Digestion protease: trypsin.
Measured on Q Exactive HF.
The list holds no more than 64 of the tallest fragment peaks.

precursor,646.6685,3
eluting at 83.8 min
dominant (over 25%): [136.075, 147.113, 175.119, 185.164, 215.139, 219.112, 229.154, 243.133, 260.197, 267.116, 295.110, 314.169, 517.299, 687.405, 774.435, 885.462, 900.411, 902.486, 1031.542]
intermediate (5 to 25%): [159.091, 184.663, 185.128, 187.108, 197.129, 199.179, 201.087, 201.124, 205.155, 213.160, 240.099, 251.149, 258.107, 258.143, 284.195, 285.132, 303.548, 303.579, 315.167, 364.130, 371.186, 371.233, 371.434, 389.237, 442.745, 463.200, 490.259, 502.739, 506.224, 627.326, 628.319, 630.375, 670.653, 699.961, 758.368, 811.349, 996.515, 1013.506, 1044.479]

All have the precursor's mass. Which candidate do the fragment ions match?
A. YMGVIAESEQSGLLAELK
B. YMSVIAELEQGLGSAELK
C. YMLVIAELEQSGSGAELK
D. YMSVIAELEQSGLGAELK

D
A count of matched b and y ions gives 4 for A, 7 for B, 5 for C and 10 for D.

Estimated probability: 99%
Explained peaks: 517.299: y5; 774.435: y8; 267.116: a2; 185.164: internal VI-CO; 687.405: y7; 136.075: immonium Y; 260.197: y2; 885.462: y9-NH3; 902.486: y9; 314.169: internal IAE; 1031.542: y10; 295.110: b2; 243.133: internal EL; 147.113: y1; 215.139: internal EL-CO; 240.099: internal EQ-H2O; 185.128: internal IA; 258.107: internal EQ; 201.087: internal AE; 364.130: b3-H2O; 442.745: y9-H2O(2+); 630.375: y6; 213.160: internal VI; 463.200: b4-H2O; 389.237: y3; 1013.506: y10-H2O; 628.319: y12-H2O(2+); 284.195: internal VIA; 258.143: internal SGL; 371.233: y3-H2O; 315.167: internal SGLG; 187.108: internal SV